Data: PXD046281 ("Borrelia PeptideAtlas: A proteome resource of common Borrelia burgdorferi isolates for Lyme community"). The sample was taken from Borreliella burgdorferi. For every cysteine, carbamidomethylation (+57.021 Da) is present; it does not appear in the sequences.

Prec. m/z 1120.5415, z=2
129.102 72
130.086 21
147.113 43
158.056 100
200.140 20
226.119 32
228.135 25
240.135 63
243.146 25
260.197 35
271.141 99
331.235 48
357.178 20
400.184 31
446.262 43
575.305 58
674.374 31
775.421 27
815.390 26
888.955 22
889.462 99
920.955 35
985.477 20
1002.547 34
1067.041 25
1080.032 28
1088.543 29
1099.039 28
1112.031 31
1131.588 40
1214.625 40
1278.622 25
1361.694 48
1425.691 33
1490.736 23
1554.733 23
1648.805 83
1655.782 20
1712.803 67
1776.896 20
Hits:
- (ac)-N(deam)IEKGTEFM(ox)EINTVEDAIK, probability 0.98
Formula: C96H154N22O37S; Error: +5.3 ppm; Share of listed intensity explained: 71%; Order taken from the database: N1-I2
Identified fragments: 129.102: y1-H2O, 130.086: y1-NH3, 147.113: y1, 200.140: internal IN-CO, 228.135: internal IN, 260.197: y2, 331.235: y3, 357.178: internal EIN, 446.262: y4, 575.305: y5, 674.374: y6, 775.421: y7, 888.955: y16-CH4SO^2, 889.462: y8, 920.955: y16^2, 985.477: y17^2, 1002.547: y9, 1088.543: p-CH4SO^2, 1112.031: p-NH3^2, 1131.588: y10, 1214.625: y11-CH4SO, 1278.622: y11, 1361.694: y12-CH4SO, 1425.691: y12, 1490.736: y13-CH4SO, 1554.733: y13, 1648.805: y15-CH4SO, 1655.782: y14, 1712.803: y15, 1776.896: y16-CH4SO